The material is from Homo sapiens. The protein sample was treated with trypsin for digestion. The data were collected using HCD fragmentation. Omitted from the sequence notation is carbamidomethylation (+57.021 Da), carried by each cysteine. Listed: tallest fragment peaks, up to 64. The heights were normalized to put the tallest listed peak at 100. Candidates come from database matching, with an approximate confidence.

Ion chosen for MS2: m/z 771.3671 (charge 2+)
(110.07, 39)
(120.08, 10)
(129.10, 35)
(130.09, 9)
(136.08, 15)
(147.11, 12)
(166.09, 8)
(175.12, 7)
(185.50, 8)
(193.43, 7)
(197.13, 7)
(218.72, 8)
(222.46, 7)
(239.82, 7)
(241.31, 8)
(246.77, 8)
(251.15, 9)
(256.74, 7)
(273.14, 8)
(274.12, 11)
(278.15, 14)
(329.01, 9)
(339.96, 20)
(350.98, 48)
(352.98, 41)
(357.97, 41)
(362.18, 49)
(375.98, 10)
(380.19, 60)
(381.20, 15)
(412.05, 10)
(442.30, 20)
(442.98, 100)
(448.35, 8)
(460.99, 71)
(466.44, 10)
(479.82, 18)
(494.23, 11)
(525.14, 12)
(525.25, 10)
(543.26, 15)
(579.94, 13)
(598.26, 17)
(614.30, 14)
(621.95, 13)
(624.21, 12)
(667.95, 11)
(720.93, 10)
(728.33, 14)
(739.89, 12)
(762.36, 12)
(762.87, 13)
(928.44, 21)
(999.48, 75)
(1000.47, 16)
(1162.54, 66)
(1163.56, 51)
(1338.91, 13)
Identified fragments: y1 (147.11), y2 (278.15), y4 (494.23), y6 (728.33), y8 (928.44), y9 (999.48), y10 (1162.54), b3 (380.19), b4 (543.26), b5 (614.30), y1-H2O (129.10), y1-NH3 (130.09), b3-H2O (362.18), b4-H2O (525.25), parent-H2O²⁺ (762.36), immonium H (110.07), immonium F (120.08), immonium Y (136.08), parent-H2O²⁺ 13C (762.87)
Top hit: ELHYASLSFSEMK
Probability: 99%
Modifications: none | Chemical formula: C69H104N16O22S | Calculated monoisotopic mass: 1540.7232 Da | Error: -2.3 ppm | Explained intensity: 41% | Cleavages seen: 7 of 12 | Observed mass: 1540.720 Da | Order not shown by the fragments: E1-H3, S6-L7, S8-F9, S10-E11